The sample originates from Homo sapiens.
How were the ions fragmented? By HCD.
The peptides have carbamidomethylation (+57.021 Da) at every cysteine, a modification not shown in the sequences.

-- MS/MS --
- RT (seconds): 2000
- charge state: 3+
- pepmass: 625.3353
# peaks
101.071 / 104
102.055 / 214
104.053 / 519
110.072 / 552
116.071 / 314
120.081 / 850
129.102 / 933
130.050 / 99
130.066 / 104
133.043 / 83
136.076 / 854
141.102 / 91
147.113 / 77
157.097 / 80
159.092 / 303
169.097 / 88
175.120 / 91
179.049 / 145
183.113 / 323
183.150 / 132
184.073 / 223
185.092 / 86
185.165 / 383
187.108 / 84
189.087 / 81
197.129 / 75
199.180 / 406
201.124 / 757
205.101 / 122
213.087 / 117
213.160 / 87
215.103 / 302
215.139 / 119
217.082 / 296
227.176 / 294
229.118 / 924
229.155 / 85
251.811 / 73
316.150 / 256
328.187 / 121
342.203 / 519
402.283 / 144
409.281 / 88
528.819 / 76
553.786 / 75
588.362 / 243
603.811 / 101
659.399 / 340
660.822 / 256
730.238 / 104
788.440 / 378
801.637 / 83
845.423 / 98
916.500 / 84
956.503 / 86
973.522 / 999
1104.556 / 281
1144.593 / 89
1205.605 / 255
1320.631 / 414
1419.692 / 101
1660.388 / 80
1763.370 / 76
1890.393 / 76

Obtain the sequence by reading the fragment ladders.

The neutral mass calculated from the precursor m/z 625.3353 and charge 3+ is 1872.984 Da.

y ions in order from the C-terminus, measured from water plus a proton (19.018):
y1 147.113: +128.095 = K
y3 402.283: +255.170 = tentatively R + V, order unknown
y4 588.362: +186.079 = W
y5 659.399: +71.037 = A
y6 788.440: +129.041 = E
y7 916.500: +128.060 = Q
y8 973.522: +57.022 = G
y9 1104.556: +131.034 = M
y10 1205.605: +101.049 = T
y11 1320.631: +115.026 = D
From the last y ion to the whole peptide (MH+): 553.36 = a gap that this step does not resolve

Here is the b series, read from the N-terminus and starting from a proton (1.007):
b2 229.118: +228.111 = tentatively D + L/I, or E + V, or M + P, order unknown
b3 342.203: +113.085 = L/I

Across the two ladders, b 342.203 to the complement of y 1320.631: 212.16 = tentatively L/I + V, order unknown

These singly charged ions give only part of the sequence: [228.111]L[212.16]DTMGQEAW[255.170]K. Mass does not tell L from I, so L stands for either.

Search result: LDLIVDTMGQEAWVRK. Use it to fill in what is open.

228.111: LD, 228.111 by calculation
212.16: IV, 212.152 by calculation
255.170: VR, 255.170 by calculation
Whole peptide: calculated 1872.977 Da, measured 1872.984.

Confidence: 99%
Peak identities: y8 973.522 | y1-H2O 129.102 | b2 229.118 | a2 201.124 | b3 342.203 | M immonium 104.053 | y11 1320.631 | internal-LI-CO 199.180 | internal-IV-CO 185.165 | y6 788.440 | y5 659.399 | W immonium 159.092 | internal-VD 215.103 | internal-DT 217.082 | internal-LI 227.176 | y9 1104.556 | internal-VDT 316.150 | y11++ 660.822 | y10 1205.605 | y4 588.362 | E immonium 102.055 | y3 402.283 | internal-IVD 328.187 | Q immonium 101.071 | internal-IV 213.160 | y8-NH3 956.503 | y7 916.500 | internal-VD-CO 187.108 | internal-DT-CO 189.087 | y1 147.113